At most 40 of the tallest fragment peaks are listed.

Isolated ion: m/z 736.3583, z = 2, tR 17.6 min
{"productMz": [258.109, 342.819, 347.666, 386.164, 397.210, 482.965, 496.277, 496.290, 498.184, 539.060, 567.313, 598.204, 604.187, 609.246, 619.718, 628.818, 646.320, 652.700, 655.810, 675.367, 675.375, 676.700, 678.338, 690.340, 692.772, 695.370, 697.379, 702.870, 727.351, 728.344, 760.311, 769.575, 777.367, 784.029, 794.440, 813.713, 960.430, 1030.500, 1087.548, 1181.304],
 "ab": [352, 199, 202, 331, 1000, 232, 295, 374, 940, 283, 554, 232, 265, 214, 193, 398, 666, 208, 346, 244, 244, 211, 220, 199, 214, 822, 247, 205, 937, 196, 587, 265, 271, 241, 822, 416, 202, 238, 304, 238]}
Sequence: QEQEYVQAVKSY (prob. 0.99)
PTMs: none | Source protein: Annexin A1 (Anxa1, P10107) | Protein positions: 17-28
Assignments:
y3+ 397.210
b4-NH3+ 498.184
precursor-H2O++ 727.351
y6+ 695.370
y7+ 794.440
b6-NH3+ 760.311
y5+ 567.313
b2+ 258.109
b3+ 386.164
y4+ 496.277
y6-NH3+ 678.338

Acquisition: Species of origin: Mus musculus. Sample conditions: material: plasma; extract: endogenous peptide extract. The workflow contained no protease digestion step. Mass spectrometer: timsTOF HT.